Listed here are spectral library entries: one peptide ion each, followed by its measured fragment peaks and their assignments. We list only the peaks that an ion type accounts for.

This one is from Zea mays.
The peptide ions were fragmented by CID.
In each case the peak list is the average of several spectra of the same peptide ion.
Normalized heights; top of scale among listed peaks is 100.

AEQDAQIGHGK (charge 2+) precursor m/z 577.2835
204.134 9 y2
308.166 7 internal-IGH
341.185 15 y3
355.119 9 internal-EQD-H2O
373.129 10 internal-EQD
398.209 51 y4
399.207 14 y4 13C
426.156 15 b4-H2O
444.167 9 b4
468.227 27 y9-H2O²⁺
468.724 35 y9-NH3²⁺
477.234 31 y9²⁺
487.202 6 a5
511.290 45 y5
515.203 10 b5
532.755 15 y10-H2O²⁺
533.250 12 y10-NH3²⁺
541.758 27 y10²⁺
568.273 12 precursor-H2O²⁺
622.331 19 y6-NH3
626.238 10 b6-NH3
639.350 39 y6
643.257 11 b6
710.383 64 y7
756.343 8 b7
807.395 17 y8-H2O
808.377 11 y8-NH3
825.410 100 y8
935.449 14 y9-H2O
936.437 52 y9-NH3
950.423 11 b9
953.460 75 y9
1082.523 6 y10
How sure: 99%

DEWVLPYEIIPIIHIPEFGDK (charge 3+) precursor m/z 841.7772
286.149 4 internal-WV
390.160 4 internal-PYE
399.233 4 internal-WVL
403.153 3 a3
431.148 48 b3
502.222 5 a4
512.203 4 b4-H2O
530.216 71 b4
615.306 9 a5
625.285 2 b5-H2O
633.339 7 y11²⁺
643.299 46 b5
689.880 4 y12²⁺
692.314 9 y6
740.349 2 b6
746.424 3 y13²⁺
760.410 7 y19³⁺
810.939 4 y14²⁺
892.474 5 y15²⁺
940.997 100 y16²⁺
997.540 42 y17²⁺
1047.075 16 y18²⁺
1140.110 4 y19²⁺
1265.671 7 y11
How sure: 99%

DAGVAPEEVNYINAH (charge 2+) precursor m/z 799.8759
244.089 30 b3
245.088 5 b3 13C
315.161 26 a4
343.155 60 b4
356.137 8 internal-PEE
386.201 11 a5
396.182 5 b5-H2O
414.191 63 b5
427.180 9 internal-APEE
454.234 10 y4
455.210 6 internal-PEEV
569.244 6 internal-PEEVN
593.271 100 y10²⁺
617.300 13 y5
620.281 5 y11-NH3²⁺
628.791 67 y11²⁺
640.285 5 b7
731.336 27 y6
769.335 13 b8
770.328 4 b8 13C
791.360 12 precursor-NH3²⁺
830.404 20 y7
868.402 9 b9
869.392 6 b9 13C
1088.483 15 y9
1167.533 6 y10-H2O
1168.512 7 y10-NH3
1185.536 96 y10
1256.569 38 y11
1258.578 18 b12
How sure: 99%